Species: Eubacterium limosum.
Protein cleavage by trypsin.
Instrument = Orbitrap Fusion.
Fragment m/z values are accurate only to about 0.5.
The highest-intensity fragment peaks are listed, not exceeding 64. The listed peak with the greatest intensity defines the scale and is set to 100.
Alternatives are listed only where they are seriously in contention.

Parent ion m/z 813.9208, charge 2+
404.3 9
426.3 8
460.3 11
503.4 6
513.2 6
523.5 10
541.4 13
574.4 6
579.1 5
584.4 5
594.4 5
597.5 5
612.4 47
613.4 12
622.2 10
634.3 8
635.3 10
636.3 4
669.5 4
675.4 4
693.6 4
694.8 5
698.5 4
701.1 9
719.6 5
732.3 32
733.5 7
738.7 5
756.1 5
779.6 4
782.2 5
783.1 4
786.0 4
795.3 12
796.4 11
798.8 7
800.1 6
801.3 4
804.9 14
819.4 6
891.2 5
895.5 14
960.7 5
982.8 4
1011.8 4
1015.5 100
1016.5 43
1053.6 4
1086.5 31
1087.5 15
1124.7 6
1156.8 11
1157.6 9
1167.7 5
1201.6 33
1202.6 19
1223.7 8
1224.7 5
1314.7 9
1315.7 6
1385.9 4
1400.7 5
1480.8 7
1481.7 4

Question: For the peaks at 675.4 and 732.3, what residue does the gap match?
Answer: The gap is 56.9, which matches glycine (G), residue mass 57.0.

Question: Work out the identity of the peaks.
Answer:
- y4, 404.3
- y5 +V, 503.4
- y7 +GD, 675.4
- y8 +G, 732.3
- y9 +S, 819.4
- y11 +PV, 1015.5
- y12 +A, 1086.5
- y13 +D, 1201.6
- y14 +L, 1314.7
- y15^2 +A, 693.6
- b5, 426.3
- b6 +D, 541.4
- b7 +A, 612.4
- b10 +PVS, 895.5
- b14, 1223.7
- b17 +GAE, 1480.8
- b7-18, 594.4
- a6, 513.2
- a7, 584.4
- precursor-18^2, 804.9
- b7 iso1, 613.4
- y8 iso1, 733.5
- y11 iso1, 1016.5
- y12 iso1, 1087.5
- y13 iso1, 1202.6
- b14 iso1, 1224.7
- y14 iso1, 1315.7
- b17 iso1, 1481.7

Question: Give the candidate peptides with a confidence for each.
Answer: {"GIAALDAPVSGGDVGAEK": "99%"}

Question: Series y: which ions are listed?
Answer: y4, y5, y7, y8, y9, y11, y12, y13, y14 and y15.

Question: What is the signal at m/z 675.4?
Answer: m/z: 675.4 | Ion: y7 | Description: the last 7 residues (GDVGAEK), charge 1+

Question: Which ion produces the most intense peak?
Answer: The peak at m/z 1015.5 is y11: the last 11 residues (PVSGGDVGAEK), charge 1+.